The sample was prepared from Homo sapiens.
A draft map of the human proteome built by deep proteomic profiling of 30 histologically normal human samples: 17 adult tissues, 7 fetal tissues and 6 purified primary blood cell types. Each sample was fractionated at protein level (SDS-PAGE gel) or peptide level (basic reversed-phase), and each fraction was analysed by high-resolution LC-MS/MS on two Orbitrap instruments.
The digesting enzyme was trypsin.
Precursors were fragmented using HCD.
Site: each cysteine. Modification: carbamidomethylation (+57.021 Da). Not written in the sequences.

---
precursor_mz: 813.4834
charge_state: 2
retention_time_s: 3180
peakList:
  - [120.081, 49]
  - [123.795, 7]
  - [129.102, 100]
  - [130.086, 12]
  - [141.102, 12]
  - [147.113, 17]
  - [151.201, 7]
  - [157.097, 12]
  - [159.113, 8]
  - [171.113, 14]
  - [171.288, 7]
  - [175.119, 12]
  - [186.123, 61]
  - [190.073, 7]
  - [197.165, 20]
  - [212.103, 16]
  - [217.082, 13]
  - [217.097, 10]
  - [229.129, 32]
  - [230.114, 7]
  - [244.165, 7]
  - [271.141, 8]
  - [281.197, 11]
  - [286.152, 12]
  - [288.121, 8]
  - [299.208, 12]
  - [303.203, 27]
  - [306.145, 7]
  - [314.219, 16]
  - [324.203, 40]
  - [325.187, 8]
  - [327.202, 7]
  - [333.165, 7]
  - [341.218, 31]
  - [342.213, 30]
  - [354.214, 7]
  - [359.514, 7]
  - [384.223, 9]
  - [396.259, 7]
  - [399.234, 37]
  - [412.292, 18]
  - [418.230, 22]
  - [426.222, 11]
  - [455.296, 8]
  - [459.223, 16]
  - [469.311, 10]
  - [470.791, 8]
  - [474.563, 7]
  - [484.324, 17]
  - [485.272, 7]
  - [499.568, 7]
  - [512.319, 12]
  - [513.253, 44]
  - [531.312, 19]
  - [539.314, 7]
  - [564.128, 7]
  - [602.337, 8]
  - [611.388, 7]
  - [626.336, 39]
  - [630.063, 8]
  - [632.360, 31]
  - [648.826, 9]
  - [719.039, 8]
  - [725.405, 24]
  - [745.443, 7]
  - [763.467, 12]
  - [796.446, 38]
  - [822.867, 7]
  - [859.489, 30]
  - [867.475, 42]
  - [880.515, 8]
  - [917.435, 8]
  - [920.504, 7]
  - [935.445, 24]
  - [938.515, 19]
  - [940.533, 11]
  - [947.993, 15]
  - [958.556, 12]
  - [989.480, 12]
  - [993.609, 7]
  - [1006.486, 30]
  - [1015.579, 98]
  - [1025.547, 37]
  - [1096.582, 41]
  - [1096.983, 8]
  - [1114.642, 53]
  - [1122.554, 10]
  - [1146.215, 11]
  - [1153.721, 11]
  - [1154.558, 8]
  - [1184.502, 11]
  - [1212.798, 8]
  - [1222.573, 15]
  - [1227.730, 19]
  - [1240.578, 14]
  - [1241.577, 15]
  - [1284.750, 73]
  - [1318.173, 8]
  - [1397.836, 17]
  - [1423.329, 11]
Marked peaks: 129.102 -> y(1)-H2O; 130.086 -> y(1)-NH3; 147.113 -> y(1); 212.103 -> b(2)-NH3; 229.129 -> b(2); 271.141 -> internal GVN; 299.208 -> internal KLG; 303.203 -> y(3); 314.219 -> a(3); 324.203 -> b(3)-H2O; 325.187 -> b(3)-NH3; 327.202 -> internal VNL; 342.213 -> b(3); 384.223 -> internal GVNL; 399.234 -> b(4); 412.292 -> internal KLGL; 418.230 -> y(4); 484.324 -> a(5); 512.319 -> b(5); 531.312 -> y(5); 611.388 -> b(6); 632.360 -> y(6); 745.443 -> y(7); 763.467 -> y(15)²⁺; 859.489 -> y(8); 958.556 -> y(9); 1015.579 -> y(10); 1114.642 -> y(11); 1227.730 -> y(12); 1284.750 -> y(13); 1397.836 -> y(14)
Proposed peptide: [Carbamyl]-GKLGLVGVNLTLDGVK
Confidence: confident, 99%
Lower-ranked matches: -
Mods: carbamylation on the N-terminus
Mass error: +0.6 ppm
Matched intensity: 45%
Source protein: ATP-citrate synthase (ACLY, P53396)
Observed mass: 1624.952 Da